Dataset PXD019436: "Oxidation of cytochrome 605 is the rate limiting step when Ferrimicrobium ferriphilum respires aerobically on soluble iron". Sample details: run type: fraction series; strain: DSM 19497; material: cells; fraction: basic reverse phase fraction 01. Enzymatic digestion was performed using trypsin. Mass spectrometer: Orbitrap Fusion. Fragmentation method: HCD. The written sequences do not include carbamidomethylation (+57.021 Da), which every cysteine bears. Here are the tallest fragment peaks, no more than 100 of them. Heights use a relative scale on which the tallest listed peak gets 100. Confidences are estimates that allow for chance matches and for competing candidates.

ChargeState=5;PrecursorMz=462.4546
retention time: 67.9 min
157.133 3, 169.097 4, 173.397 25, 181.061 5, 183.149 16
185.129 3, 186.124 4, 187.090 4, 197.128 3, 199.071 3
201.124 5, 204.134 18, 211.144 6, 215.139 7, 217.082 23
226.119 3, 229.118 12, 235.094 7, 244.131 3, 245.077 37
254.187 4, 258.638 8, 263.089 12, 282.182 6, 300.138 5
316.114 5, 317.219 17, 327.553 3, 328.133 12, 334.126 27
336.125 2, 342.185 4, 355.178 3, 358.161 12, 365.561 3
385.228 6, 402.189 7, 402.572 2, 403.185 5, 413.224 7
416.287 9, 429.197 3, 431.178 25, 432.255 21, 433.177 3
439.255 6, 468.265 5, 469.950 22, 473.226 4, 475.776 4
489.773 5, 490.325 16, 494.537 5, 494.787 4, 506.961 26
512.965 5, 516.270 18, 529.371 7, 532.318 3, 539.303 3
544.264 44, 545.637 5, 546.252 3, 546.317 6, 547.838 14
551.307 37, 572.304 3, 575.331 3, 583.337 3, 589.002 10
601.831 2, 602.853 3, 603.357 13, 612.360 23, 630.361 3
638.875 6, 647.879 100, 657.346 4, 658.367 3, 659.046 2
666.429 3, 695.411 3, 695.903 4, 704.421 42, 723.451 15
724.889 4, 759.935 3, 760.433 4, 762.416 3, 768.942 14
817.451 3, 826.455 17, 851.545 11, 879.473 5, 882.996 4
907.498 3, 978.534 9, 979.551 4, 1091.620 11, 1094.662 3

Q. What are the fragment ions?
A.
y2 204.13
y3 317.22
y4 416.29
y5 529.37
y6 666.43
y7 723.45
y8 851.55
y9(2+) 490.33
y10 1094.66
y10(2+) 547.84
y10(3+) 365.56
y11(2+) 612.36
y12(2+) 647.88
y12(3+) 432.26
y13(2+) 704.42
y13(3+) 469.95
y14(2+) 768.94
y14(3+) 512.97
y15(2+) 826.46
y15(3+) 551.31
y16(2+) 883.00
y16(3+) 589.00
y18(3+) 659.05
b2 263.09
b3 334.13
b4 431.18
b5 544.26
b6 657.35
y2-H2O 186.12
y11-H2O(2+) 603.36
y12-H2O(2+) 638.88
y13-H2O(2+) 695.41
y13-NH3(2+) 695.90
y14-H2O(2+) 759.94
y14-NH3(2+) 760.43
y15-H2O(2+) 817.45
y18-NH3(2+) 979.55
b2-H2O 245.08
b3-H2O 316.11
a2 235.09
a4 403.19
a5 516.27
internal-IA-CO 157.13
internal-AP 169.10
internal-PI-CO 183.15
internal-IA 185.13
internal-LD-CO 201.12
internal-PI 211.14
internal-LD 229.12
internal-DK 244.13
internal-API 282.18
internal-MAP 300.14
internal-LDE 358.16
internal-MAPI 413.22
internal-DEIA 429.20
internal-PILD 439.26

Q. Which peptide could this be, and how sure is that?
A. MMAPILDEIAEDKKGHLVIGK
Estimated probability: 99%
Lower-ranked matches: none

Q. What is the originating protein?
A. Thioredoxin (trxA2, A0A0D8FT52), residues 38 to 58.

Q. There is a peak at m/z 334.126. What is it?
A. Ion: b3. m/z: 334.126. Corresponds to the first 3 residues (MMA), charge 1+.

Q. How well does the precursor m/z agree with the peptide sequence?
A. With a calculated m/z of 462.4539, the error comes to +1.5 ppm.

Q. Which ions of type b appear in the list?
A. b2, b3, b4, b5 and b6.